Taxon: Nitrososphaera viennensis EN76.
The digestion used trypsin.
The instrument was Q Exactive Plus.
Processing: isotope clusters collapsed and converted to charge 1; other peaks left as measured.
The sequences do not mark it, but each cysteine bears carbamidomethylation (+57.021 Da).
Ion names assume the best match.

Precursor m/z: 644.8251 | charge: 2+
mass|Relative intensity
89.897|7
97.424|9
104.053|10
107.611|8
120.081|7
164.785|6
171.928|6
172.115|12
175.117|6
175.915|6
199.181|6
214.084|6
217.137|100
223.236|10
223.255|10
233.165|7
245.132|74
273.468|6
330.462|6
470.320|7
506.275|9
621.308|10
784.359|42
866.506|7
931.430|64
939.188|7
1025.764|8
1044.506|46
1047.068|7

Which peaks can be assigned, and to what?
immonium M (104.05); immonium F (120.08); y1 (175.12); a2 (217.14); b2 (245.13); y4 (506.28); y5 (621.31); y6 (784.36); y7 (931.43); y8 (1044.51)

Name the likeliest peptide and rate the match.
MLLFYDMVTR
Chance of being right: 0.99

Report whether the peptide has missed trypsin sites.
Missed sites: 0.

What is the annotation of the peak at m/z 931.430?
That's y7 at m/z 931.430, in other words the last 7 residues (FYDMVTR), charge 1+.

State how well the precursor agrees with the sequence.
A theoretical m/z of 644.8251 puts the error at +0.1 ppm.